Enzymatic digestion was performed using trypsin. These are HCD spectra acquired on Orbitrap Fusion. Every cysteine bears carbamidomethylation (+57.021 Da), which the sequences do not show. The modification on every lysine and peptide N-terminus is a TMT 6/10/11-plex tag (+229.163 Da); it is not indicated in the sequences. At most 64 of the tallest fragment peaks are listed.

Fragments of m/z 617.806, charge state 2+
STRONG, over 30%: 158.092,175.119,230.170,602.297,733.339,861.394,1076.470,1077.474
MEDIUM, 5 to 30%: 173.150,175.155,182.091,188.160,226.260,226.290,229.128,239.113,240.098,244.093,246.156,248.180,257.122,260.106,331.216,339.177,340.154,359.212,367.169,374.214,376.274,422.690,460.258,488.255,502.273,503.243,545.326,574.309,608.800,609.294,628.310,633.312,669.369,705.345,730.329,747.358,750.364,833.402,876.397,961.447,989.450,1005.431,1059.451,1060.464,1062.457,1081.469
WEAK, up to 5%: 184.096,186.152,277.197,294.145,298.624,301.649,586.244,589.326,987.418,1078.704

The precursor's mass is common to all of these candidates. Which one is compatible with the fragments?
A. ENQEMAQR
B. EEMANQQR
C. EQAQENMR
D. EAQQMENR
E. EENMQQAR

Option E.

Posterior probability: 99%
Matched peaks:
175.119: y(1)
246.156: y(2)
374.214: y(3)
502.273: y(4)
633.312: y(5)
747.358: y(6)
876.397: y(7)
359.212: b(1)
488.255: b(2)
602.297: b(3)
733.339: b(4)
861.394: b(5)
989.450: b(6)
158.092: y(1)-NH3
229.128: y(2)-NH3
730.329: y(6)-NH3
331.216: a(1)
460.258: a(2)
574.309: a(3)
705.345: a(4)
833.402: a(5)
608.800: precursor-H2O++
609.294: precursor-NH3++
244.093: int EN
257.122: int QQ
260.106: int MQ
230.170: intact tag